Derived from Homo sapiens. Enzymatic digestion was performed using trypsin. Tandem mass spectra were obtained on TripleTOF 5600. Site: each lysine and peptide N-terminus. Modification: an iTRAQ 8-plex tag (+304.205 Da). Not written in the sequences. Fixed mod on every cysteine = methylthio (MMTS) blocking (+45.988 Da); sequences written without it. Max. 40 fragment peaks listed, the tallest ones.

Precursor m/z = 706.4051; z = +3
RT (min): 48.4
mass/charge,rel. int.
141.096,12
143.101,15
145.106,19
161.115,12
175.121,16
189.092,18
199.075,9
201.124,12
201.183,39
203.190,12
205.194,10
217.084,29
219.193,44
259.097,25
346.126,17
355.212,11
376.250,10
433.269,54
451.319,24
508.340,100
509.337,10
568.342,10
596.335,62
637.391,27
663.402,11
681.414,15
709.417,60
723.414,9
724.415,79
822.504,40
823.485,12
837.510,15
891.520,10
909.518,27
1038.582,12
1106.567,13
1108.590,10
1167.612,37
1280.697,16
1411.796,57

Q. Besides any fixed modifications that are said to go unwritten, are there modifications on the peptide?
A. No modifications to list.

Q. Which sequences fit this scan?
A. QYIISEELISEGK (0.99)

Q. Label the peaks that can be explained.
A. 451.319 y1, 508.340 y2, 637.391 y3, 724.415 y4, 837.510 y5, 433.269 b1, 596.335 b2, 709.417 b3, 822.504 b4, 909.518 b5, 1038.582 b6, 1167.612 b7, 1280.697 b8, 891.520 b5-H2O, 568.342 a2, 681.414 a3, 201.124 internal IS, 217.084 internal SE, 346.126 internal SEE

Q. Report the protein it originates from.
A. ADP-sugar pyrophosphatase (NUDT5, Q9UKK9), residues 15 to 27.

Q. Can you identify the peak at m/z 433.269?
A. m/z 433.269, ion b1, the first residue (Q), charge 1+.